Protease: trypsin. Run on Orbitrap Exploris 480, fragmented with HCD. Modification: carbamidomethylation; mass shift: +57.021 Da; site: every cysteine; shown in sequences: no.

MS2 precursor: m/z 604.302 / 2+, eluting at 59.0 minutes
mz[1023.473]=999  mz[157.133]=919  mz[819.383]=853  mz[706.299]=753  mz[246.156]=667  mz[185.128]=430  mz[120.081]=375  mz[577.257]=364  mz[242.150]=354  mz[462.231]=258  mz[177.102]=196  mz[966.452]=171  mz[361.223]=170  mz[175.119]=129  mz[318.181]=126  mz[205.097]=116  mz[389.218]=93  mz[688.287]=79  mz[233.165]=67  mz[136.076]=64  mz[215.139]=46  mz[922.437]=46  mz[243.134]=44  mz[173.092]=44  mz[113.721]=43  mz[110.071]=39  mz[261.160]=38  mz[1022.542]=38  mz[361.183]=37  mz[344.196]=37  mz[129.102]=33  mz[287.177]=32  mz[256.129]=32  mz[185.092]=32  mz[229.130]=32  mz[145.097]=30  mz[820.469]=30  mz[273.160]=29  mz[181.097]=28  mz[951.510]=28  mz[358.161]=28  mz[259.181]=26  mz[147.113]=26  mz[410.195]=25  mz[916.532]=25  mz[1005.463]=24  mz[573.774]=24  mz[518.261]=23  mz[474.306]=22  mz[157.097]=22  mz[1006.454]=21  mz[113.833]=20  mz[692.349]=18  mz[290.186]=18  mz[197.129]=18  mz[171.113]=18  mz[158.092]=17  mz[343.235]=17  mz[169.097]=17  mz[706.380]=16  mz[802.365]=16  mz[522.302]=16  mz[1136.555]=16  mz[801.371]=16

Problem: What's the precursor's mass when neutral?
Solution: Computed: 1206.589 Da. Method: (m/z − 1.00728) × 2.

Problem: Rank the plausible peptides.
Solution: ALGFLEDTDAR
Estimated confidence: 0.99

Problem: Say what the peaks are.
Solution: 120.08 F immonium, 157.13 a2, 158.09 y1-NH3, 171.11 int LG, 175.12 y1, 177.10 int GF-CO, 185.13 b2, 205.10 int GF, 215.14 int LE-CO, 229.13 y2-NH3, 233.17 int FL-CO, 242.15 b3, 243.13 int LE, 246.16 y2, 261.16 int FL, 318.18 int LGF, 358.16 int LED, 361.18 y3, 361.22 a4, 389.22 b4, 410.20 y7(2+), 462.23 y4, 577.26 y5, 688.29 y6-H2O, 706.30 y6, 801.37 y7-H2O, 802.37 y7-NH3, 819.38 y7, 966.45 y8, 1005.46 y9-H2O, 1006.45 y9-NH3, 1023.47 y9, 1136.56 y10

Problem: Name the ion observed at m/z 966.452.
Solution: That's y8 at m/z 966.452, in other words the last 8 residues (FLEDTDAR), charge 1+.